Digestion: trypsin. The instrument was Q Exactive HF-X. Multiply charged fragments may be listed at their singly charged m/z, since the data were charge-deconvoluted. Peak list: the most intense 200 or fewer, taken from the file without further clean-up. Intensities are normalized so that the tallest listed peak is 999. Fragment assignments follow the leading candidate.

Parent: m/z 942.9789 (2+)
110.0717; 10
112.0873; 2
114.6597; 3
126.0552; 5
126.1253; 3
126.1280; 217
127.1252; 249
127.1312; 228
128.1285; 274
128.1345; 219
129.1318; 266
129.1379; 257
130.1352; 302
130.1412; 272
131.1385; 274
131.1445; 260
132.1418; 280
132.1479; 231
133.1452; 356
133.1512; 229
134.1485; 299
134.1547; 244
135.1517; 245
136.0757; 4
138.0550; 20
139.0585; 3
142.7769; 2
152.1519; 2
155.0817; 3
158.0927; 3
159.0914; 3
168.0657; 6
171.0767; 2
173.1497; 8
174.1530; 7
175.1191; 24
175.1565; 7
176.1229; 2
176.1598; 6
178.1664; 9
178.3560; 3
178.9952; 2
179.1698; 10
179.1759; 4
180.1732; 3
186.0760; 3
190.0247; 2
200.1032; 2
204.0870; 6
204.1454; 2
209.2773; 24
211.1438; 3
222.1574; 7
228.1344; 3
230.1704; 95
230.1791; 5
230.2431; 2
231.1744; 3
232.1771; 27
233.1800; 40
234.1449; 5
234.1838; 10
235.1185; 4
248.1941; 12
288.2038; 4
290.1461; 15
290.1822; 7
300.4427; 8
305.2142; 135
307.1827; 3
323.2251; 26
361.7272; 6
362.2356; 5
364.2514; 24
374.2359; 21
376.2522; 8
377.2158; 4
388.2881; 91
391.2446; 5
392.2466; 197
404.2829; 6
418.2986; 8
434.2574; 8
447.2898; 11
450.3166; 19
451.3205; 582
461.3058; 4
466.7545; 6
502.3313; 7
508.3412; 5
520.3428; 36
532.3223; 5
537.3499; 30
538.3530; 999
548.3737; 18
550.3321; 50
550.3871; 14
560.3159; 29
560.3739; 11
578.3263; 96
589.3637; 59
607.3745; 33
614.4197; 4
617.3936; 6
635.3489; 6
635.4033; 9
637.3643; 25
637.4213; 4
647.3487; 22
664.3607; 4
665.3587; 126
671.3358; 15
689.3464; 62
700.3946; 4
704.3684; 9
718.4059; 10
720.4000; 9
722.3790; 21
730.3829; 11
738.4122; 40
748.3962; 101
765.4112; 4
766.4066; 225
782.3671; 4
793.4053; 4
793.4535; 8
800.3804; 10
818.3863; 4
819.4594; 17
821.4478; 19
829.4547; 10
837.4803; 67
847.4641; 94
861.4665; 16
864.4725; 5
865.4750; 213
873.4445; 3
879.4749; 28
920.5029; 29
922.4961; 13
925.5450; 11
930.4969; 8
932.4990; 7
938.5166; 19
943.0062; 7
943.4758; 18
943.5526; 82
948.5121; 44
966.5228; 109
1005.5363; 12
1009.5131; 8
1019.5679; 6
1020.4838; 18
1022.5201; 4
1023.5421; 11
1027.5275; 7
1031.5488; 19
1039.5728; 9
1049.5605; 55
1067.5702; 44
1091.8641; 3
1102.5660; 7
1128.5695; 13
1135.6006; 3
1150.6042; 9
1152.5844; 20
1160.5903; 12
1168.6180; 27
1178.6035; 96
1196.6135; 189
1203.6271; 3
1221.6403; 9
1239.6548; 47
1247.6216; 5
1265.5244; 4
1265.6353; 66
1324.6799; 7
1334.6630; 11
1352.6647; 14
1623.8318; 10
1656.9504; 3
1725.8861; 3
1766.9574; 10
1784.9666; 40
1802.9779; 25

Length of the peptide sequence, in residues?
Residue count: 11.

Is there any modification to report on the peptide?
Yes, modified as follows: a TMTpro tag on the N-terminus, trioxidation on C9 and a TMTpro tag on K11.

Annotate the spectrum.
126.1253 reporter ion; 126.1280 reporter ion; 127.1252 reporter ion; 127.1312 reporter ion; 128.1285 reporter ion; 128.1345 reporter ion; 129.1318 reporter ion; 129.1379 reporter ion; 130.1352 reporter ion; 130.1412 reporter ion; 131.1385 reporter ion; 131.1445 reporter ion; 132.1418 reporter ion; 132.1479 reporter ion; 133.1452 reporter ion; 133.1512 reporter ion; 134.1485 reporter ion; 134.1547 reporter ion; 135.1517 reporter ion; 159.0914 Imm-W; 305.2142 tag ion; 364.2514 a1; 392.2466 b1; 451.3205 y1; 520.3428 y2-H2O; 538.3530 y2; 550.3321 a2; 560.3159 b2-H2O; 578.3263 b2; 637.3643 a3; 647.3487 b3-H2O; 665.3587 b3; 671.3358 y3-H2O; 689.3464 y3; 738.4122 a4; 748.3962 b4-H2O; 766.4066 b4; 800.3804 y4-H2O; 818.3863 y4; 837.4803 a5; 847.4641 b5-H2O; 865.4750 b5; 948.5121 b6-H2O; 966.5228 b6; 1020.4838 y6; 1039.5728 a7; 1049.5605 b7-H2O; 1067.5702 b7; 1168.6180 a8; 1178.6035 b8-H2O; 1196.6135 b8

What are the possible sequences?
(+304.21)-SWSTVTTEC(+47.98)SK(+304.21) - 0.90

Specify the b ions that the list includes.
b1, b2, b3, b4, b5, b6, b7 and b8.

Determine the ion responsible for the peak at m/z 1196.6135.
The annotation at m/z 1196.6135 is b8, which stands for the first 8 residues (SWSTVTTE), charge 1+.

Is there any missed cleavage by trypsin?
No site was missed.